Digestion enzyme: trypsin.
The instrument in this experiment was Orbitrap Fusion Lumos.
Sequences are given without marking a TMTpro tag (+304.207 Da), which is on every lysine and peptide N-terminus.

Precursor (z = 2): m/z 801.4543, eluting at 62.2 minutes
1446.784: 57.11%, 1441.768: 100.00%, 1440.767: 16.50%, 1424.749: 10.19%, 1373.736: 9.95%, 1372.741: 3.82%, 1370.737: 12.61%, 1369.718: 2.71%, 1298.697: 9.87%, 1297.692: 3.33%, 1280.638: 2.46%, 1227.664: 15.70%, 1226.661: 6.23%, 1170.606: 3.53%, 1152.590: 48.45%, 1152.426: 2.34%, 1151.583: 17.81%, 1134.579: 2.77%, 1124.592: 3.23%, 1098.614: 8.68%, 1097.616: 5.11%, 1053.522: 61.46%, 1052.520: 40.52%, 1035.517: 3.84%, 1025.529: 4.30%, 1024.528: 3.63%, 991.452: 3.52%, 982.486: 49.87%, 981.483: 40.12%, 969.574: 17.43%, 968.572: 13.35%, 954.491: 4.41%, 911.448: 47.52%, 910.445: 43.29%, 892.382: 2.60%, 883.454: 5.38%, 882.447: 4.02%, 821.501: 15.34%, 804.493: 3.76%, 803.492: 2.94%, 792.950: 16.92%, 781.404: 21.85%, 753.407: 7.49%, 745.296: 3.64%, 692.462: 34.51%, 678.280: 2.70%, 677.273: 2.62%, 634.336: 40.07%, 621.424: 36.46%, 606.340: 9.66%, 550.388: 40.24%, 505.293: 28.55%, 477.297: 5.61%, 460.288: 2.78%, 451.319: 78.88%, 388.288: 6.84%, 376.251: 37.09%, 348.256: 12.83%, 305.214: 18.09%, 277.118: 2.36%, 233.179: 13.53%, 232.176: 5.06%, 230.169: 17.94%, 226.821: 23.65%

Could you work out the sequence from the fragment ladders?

The precursor at m/z 801.4543, charge 2+, has a neutral mass of 1600.894 Da.

Stepping through the y ions from the C-terminus, beginning from water plus a proton (19.018):
y1 451.319: +432.301 = K(+304.21)
y2 550.388: +99.069 = V
y3 621.424: +71.036 = A
y4 692.462: +71.038 = A
y5 821.501: +129.039 = E
y6 968.572: +147.071 = F
y7 1097.616: +129.044 = E
y8 1226.661: +129.045 = E
Beyond the last y ion, up to the whole peptide (MH+): 375.24 = A with the terminal +304.21

In the b series, reading runs from the N-terminus and begins at a proton (1.007):
b1 376.251: +375.244 = A with the terminal +304.21
b2 505.293: +129.042 = E
b3 634.336: +129.043 = E
b4 781.404: +147.068 = F
b5 910.445: +129.041 = E
b6 981.483: +71.038 = A
b7 1052.520: +71.037 = A
b8 1151.583: +99.063 = V
Last b -> MH+ - H2O (whole peptide): 432.31 = K(+304.21)

AEEFEAAVK, calculated mass 1600.896 Da, is the peptide that was matched.

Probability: 99%
Labelled peaks: internal-EF = 277.118 | whole tag = 305.214 | a1 = 348.256 | b1 = 376.251 | y1 = 451.319 | a2 = 477.297 | b2 = 505.293 | y2 = 550.388 | a3 = 606.340 | y3 = 621.424 | b3 = 634.336 | y4 = 692.462 | a4 = 753.407 | b4 = 781.404 | y5-H2O = 803.492 | y5 = 821.501 | a5 = 882.447 | b5 = 910.445 | b5 M+1 = 911.448 | y6 = 968.572 | b6 = 981.483 | a7 = 1024.528 | a7 M+1 = 1025.529 | b7 = 1052.520 | y7 = 1097.616 | b8 = 1151.583 | y8 = 1226.661